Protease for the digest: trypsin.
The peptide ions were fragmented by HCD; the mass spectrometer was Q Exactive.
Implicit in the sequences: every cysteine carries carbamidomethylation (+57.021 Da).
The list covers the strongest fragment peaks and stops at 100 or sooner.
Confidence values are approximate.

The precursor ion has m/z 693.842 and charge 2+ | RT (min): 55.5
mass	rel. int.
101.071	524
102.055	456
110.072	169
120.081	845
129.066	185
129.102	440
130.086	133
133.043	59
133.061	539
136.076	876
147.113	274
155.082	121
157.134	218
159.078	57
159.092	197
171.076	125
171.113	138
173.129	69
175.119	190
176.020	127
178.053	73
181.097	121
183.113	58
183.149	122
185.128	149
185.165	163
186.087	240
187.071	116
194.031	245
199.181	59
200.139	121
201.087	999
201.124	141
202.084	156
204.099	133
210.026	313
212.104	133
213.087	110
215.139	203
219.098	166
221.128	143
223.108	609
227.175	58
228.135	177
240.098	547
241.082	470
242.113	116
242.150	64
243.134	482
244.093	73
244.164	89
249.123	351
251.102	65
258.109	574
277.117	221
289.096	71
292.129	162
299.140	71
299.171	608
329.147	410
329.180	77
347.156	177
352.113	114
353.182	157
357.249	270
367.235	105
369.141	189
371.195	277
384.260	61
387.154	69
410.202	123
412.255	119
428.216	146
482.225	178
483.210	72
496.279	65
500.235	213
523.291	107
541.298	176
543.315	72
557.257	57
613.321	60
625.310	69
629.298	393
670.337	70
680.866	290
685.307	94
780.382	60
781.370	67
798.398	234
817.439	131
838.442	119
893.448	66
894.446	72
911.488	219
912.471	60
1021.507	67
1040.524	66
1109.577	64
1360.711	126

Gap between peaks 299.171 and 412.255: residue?
It works out to 113.084, which fits leucine or isoleucine (L/I) (residue mass 113.084).

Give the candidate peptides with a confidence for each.
IGQLEEQLEQEA
Conf.: 99%
Could also be: none found

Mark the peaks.
219.098 y2+; 347.156 y3+; 171.113 b2+; 299.171 b3+; 412.255 b4+; 541.298 b5+; 670.337 b6+; 798.398 b7+; 911.488 b8+; 1040.524 b9+; 201.087 y2-H2O+; 329.147 y3-H2O+; 523.291 b5-H2O+; 780.382 b7-H2O+; 781.370 b7-NH3+; 384.260 a4+; 101.071 immonium Q; 102.055 immonium E

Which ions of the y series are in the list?
y2 and y3.

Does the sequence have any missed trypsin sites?
No site was missed.

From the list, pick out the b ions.
b2, b3, b4, b5, b6, b7, b8 and b9.